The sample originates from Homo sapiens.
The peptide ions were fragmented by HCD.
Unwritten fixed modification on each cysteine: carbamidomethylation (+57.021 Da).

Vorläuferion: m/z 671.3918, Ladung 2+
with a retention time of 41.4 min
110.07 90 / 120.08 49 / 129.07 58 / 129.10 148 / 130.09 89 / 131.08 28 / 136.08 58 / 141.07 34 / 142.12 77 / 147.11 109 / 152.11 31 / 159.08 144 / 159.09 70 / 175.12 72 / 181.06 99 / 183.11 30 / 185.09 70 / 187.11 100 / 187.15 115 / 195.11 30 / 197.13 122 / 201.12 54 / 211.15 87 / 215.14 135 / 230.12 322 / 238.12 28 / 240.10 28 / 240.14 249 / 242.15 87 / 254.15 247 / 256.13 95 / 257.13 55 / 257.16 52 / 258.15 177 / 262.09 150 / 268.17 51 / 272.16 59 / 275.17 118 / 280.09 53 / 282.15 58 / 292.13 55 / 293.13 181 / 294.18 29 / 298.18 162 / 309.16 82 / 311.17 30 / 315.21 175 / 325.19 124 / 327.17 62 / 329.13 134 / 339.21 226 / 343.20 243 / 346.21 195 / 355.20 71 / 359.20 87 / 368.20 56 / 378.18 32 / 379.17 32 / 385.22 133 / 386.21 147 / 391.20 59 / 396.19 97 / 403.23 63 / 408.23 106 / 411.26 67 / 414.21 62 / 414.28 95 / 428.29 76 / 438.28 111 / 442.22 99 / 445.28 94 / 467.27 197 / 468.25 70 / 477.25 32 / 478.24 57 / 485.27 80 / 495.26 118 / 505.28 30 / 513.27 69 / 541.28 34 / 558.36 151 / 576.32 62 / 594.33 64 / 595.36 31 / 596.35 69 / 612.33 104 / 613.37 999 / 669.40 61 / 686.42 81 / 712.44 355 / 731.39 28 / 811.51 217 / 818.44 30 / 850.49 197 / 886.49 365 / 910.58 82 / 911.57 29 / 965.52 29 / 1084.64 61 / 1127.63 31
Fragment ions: {"y1+ +K": 147.11, "y2+ +Q": 275.17, "y3+ +Q": 403.23, "y5+ +PL": 613.37, "y6+ +V": 712.44, "y7+ +V": 811.51, "y8+ +V": 910.58, "y10+ +SS": 1084.64, "b2+ +GT": 159.08, "b3+ +V": 258.15, "y1-H2O+": 129.10, "y1-NH3+": 130.09, "y2-H2O+": 257.16, "y3-H2O+": 385.22, "y3-NH3+": 386.21, "y5-NH3+": 596.35, "b2-H2O+": 141.07, "b3-H2O+": 240.14, "b4-H2O+": 327.17, "b6-H2O+": 513.27, "a2+": 131.08, "internal PLQ": 339.21, "internal VPLQ": 438.28, "internal PLQQ": 467.27}
Proposed peptide: GTVSSVVVPLQQK
Estimated probability: 0.99
Elemental formula: C59H104N16O19; Calculated monoisotopic mass: 1340.7664 Da; Protein's organism: Homo sapiens; Measured neutral mass: 1340.769 Da; Stretches of unproven order: G1-T2, P9-L10